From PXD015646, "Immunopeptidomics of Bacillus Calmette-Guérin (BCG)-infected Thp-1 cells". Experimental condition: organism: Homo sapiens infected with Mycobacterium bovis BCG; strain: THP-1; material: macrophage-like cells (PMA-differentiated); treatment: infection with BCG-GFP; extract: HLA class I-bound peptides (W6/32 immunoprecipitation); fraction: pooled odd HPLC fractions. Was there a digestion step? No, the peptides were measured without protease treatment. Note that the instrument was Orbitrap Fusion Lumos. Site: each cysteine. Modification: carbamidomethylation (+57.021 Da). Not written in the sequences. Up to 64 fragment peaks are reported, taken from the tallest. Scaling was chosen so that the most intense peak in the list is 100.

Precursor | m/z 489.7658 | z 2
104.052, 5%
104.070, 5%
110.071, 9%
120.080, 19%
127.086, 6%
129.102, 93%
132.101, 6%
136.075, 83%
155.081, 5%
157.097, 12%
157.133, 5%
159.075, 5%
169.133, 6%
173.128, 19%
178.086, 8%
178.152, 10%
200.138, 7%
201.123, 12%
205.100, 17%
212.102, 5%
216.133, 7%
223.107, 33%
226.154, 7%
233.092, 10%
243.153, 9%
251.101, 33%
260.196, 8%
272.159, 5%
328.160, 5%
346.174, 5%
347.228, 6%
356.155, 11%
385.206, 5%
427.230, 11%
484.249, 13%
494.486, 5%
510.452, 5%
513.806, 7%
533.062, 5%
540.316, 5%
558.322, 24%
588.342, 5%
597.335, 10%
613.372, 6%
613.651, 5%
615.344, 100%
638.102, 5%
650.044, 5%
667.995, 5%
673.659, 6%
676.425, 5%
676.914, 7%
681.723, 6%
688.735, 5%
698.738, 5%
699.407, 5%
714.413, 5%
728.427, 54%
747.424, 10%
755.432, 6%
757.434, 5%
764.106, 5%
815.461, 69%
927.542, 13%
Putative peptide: YSIGPNSKL (99%)
Mods: none
Molecular formula: C44H71N11O14
Precursor mass error: -1.2 ppm
Intensity explained: 58%
Backbone bonds with an ion: 7 of 8
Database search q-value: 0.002
Observed mass: 977.517 Da
Order not fixed by the main ion series: P5-N6
Labelled peaks: 127.086 [int(GP-CO)], 132.101 [y1], 136.075 [Y immonium], 155.081 [int(GP)], 173.128 [int(SI-CO)], 201.123 [int(SI)], 212.102 [int(PN)], 216.133 [int(SK)], 223.107 [a2], 233.092 [b2-H2O], 251.101 [b2], 260.196 [y2], 346.174 [b3-H2O], 347.228 [y3], 356.155 [int(GPNS)], 427.230 [int(PNSK)], 540.316 [y5-H2O], 558.322 [y5], 597.335 [y6-H2O], 615.344 [y6], 728.427 [y7], 815.461 [y8]